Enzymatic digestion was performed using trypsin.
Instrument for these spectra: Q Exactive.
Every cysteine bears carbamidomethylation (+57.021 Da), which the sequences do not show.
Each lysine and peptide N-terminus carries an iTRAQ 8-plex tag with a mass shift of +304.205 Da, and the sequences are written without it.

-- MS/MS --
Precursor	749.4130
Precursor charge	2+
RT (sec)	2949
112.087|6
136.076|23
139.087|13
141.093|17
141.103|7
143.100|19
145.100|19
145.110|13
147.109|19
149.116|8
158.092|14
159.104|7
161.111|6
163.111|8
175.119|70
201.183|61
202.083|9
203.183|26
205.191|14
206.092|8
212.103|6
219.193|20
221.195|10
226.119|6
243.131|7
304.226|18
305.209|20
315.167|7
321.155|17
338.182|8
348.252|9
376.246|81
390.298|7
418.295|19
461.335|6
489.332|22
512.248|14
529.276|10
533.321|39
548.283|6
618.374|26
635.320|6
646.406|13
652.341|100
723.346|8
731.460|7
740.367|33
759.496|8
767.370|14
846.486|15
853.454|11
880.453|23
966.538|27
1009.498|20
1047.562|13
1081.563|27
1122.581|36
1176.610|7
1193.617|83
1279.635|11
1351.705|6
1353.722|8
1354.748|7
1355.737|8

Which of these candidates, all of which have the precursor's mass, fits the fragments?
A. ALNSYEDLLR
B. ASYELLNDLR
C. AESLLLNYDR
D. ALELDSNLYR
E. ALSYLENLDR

Option D, ALELDSNLYR. Matched b and y fragment ions: 5 for A, 3 for B, 3 for C, 13 for D and 5 for E.

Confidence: 99%
Fragment ions:
112.087: imm. R-NH3
136.076: imm. Y
158.092: y1-NH3
175.119: y1
202.083: internal-SN
315.167: internal-SNL
321.155: y2-NH3
338.182: y2
348.252: a1
376.246: b1
461.335: a2
489.332: b2
548.283: y4-NH3
618.374: b3
635.320: y5-NH3
652.341: y5
731.460: b4
767.370: y6
846.486: b5
880.453: y7
1009.498: y8
1047.562: b7
1122.581: y9
Probable co-eluting peptide: IDIIPNPQER (2+, m/z 749.93): y4 529.276, b2 533.321, b3 646.406, y6 740.367, b4 759.496, y7 853.454, y8 966.538, y9 1081.563